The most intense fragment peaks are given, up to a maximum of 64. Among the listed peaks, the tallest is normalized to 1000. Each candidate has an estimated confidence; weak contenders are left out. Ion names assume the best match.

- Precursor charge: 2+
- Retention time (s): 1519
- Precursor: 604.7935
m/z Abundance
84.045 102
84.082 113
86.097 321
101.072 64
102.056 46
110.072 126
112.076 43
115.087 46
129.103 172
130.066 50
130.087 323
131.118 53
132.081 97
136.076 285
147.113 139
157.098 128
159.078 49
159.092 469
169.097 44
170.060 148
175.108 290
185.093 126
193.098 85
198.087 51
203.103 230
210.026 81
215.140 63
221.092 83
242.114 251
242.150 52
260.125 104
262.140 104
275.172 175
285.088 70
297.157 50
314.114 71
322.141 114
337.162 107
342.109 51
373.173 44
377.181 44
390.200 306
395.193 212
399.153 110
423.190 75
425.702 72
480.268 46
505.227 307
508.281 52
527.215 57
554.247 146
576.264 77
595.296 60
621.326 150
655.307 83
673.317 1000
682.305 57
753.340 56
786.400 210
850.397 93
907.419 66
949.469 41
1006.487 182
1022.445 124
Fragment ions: y_1 +K at 147.113, y_3 +GA at 275.172, y_4 +D at 390.200, y_5 +N(deam) at 505.227, y_6 +A at 576.264, y_7 +P at 673.317, y_7^2 at 337.162, y_8 +L at 786.400, y_9 +Y at 949.469, y_10 +G at 1006.487, b_2 +TT at 203.103, b_3 +G at 260.125, b_4 +Y at 423.190, y_1-18 at 129.103, y_1-17 at 130.087, y_4-17 at 373.173, y_7-18 at 655.307, b_2-18 at 185.093, b_3-18 at 242.114, a_2 at 175.108, a_4 at 395.193, TG internal at 159.078, PA internal at 169.097, GY-28 internal at 193.098, GY internal at 221.092, TGY internal at 322.141, PAN(deam)D internal at 399.153, PAN(deam)DGA internal at 527.215, imm. K-17 at 84.082, imm. L/I at 86.097, imm. Y at 136.076
Proposed peptide: TTGYLPAN(deam)DGAK, 99%
Theoretical neutral mass: 1207.5721 Da | Precursor error: +0.3 ppm | Share of listed intensity explained: 66% | Backbone bonds with an ion: 9 of 11 | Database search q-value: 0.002 | Organism: Gibberella zeae | Order not fixed by the main ion series: G10-A11

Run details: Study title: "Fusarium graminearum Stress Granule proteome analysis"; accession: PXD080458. The sample derives from Fusarium graminearum. Sample conditions: extract: stress granule-enriched fraction. The digestion used trypsin. The measurements were made on Q Exactive.